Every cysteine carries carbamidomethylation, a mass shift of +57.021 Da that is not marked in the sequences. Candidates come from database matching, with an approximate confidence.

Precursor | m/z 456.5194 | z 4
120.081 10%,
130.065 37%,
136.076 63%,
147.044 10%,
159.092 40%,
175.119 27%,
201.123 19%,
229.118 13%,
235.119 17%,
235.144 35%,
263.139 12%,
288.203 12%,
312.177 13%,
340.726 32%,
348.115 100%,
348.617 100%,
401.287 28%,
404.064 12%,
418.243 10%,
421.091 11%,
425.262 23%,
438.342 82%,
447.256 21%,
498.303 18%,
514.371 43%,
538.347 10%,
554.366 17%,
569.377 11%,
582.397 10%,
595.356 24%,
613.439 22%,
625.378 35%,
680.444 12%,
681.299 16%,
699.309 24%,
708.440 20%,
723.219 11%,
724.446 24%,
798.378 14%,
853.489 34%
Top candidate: LLRDPIYVEVSILHR
Confidence: near certain, 99%
Other possibilities: none in contention
Modifications: none | Formula: C84H139N23O22 | Theoretical neutral mass: 1822.0465 Da | Error: +1.1 ppm | Explained intensity: 29% | Bonds covered: 10 of 14 | Protein match: Zona pellucida sperm-binding protein 4 (ZP4, Q12836) | Residues: 341-355 | Taxon: Homo sapiens
What each peak is: 175.119 (y1); 312.177 (y2); 425.262 (y3); 538.347 (y4); 625.378 (y5); 724.446 (y6); 853.489 (y7); 498.303 (b4); 595.356 (b5); 708.440 (b6); 418.243 (y7-H2O++); 680.444 (a6); 136.076 (immonium Y)

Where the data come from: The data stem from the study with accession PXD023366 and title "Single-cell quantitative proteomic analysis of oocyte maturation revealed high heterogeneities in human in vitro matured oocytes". Sample source (organism): Homo sapiens. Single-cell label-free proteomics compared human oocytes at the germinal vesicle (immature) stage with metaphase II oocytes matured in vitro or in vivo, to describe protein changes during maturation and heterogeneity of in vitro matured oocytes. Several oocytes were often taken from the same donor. The sample: material: oocyte (single cell); time: germinal vesicle stage; treatment: none (immature). Protein cleavage by trypsin. Spectra were recorded on Q Exactive HF using HCD fragmentation.